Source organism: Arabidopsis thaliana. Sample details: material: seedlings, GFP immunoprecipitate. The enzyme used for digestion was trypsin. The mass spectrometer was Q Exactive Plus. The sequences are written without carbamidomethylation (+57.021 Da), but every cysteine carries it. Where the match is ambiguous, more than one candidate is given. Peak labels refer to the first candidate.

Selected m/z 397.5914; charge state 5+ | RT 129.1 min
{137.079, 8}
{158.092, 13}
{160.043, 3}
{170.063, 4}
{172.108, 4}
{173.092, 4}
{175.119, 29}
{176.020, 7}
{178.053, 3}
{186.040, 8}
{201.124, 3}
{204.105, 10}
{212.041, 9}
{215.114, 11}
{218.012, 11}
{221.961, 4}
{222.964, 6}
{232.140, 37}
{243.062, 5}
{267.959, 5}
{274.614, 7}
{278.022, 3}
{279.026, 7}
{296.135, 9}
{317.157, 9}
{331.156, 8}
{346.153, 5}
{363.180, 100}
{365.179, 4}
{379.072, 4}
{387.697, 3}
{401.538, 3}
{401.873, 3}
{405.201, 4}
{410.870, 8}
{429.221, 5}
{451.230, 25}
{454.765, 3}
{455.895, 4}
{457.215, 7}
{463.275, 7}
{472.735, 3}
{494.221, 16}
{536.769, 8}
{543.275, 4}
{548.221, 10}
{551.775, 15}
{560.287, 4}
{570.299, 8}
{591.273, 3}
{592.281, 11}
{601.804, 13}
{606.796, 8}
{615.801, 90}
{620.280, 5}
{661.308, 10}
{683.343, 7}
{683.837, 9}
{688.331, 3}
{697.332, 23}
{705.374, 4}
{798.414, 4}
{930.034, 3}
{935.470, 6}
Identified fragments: 175.119 (y1); 232.140 (y2); 363.180 (y3); 494.221 (y4); 591.273 (y5); 296.135 (b3); 548.221 (b5); 274.614 (b5++); 661.308 (b6); 331.156 (b6++); 387.697 (b7++); 551.775 (b10++); 615.801 (b11++); 410.870 (b11+++); 697.332 (b12++); 158.092 (y1-NH3); 215.114 (y2-NH3); 346.153 (y3-NH3); 606.796 (b11-H2O++); 688.331 (b12-H2O++); 457.215 (GRDQ internal)
Best match: GTHHDIIGRDQYPMMGR - firm, 99%
Modified residues: none; Elemental formula: C83H130N28O25S2; Precursor mass error: +0.1 ppm; Observed mass: 1982.921 Da; Order taken from the database: G1-H3, H4-D5, G8-D10